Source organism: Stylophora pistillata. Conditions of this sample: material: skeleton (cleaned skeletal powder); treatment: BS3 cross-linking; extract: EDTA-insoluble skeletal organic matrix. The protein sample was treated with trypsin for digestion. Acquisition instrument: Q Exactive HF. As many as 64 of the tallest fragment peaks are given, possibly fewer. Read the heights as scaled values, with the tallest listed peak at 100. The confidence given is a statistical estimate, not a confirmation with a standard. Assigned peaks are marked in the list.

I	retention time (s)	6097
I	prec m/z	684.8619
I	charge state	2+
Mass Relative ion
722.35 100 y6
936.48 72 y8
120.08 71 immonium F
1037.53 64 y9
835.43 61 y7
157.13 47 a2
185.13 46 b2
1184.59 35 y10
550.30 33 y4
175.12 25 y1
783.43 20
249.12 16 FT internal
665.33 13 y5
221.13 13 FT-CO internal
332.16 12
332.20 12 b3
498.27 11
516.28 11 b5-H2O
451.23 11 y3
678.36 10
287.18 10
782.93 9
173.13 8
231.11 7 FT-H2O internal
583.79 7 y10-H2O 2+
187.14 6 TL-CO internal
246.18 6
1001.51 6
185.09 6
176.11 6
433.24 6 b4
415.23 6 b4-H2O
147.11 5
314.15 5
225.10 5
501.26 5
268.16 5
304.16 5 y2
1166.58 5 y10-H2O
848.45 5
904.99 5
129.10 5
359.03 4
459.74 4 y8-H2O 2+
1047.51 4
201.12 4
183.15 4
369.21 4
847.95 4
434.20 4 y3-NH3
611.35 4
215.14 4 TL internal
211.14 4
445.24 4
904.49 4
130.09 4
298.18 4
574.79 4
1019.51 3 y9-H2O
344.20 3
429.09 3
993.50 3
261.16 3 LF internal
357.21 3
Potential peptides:
1. ALFTTLGDVFER | near certain
Mods: none | Calculated mass: 1367.7085 Da | Error: +0.5 ppm | Bond coverage: 10 of 11 | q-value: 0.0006 | Species: Stylophora pistillata